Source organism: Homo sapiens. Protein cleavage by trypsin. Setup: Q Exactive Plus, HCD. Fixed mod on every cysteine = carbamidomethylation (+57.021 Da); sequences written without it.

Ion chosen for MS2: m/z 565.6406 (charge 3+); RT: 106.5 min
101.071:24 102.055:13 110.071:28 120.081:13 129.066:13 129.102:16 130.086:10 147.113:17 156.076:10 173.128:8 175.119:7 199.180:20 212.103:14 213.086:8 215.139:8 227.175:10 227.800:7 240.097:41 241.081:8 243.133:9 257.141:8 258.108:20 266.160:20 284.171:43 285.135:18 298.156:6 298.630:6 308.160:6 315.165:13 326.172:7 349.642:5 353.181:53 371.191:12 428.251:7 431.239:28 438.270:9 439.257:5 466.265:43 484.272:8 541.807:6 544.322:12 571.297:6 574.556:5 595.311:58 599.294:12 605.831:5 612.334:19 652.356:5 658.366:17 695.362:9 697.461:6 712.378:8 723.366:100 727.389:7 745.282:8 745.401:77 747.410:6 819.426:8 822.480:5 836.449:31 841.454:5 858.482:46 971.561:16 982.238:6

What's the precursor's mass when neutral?
The expression (m/z − 1.00728) × 3 evaluates to 1693.900 Da.

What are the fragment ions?
* 101.071 = Q immonium
* 102.055 = E immonium
* 110.071 = H immonium
* 120.081 = F immonium
* 129.102 = y1-H2O+
* 130.086 = y1-NH3+
* 147.113 = y1+
* 213.086 = a2+
* 241.081 = b2+
* 266.160 = y2-H2O+
* 284.171 = y2+
* 315.165 = int. LSN
* 326.172 = a3+
* 353.181 = int. IEQ-H2O
* 371.191 = int. IEQ
* 428.251 = int. LLSN
* 431.239 = y3+
* 484.272 = int. IIEQ
* 541.807 = y9-NH3++
* 544.322 = y4+
* 605.831 = y10-H2O++
* 658.366 = y5+
* 727.389 = y6-H2O+
* 745.401 = y6+
* 819.426 = b7-H2O+
* 841.454 = y7-NH3+
* 858.482 = y7+
* 971.561 = y8+

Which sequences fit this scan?
[-17.0265]-QEIIEQLLSNIFHK
Chance of being right: 0.99

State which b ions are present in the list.
b2.

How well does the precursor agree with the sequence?
Using the theoretical m/z of 565.6419, one obtains an error of -2.3 ppm.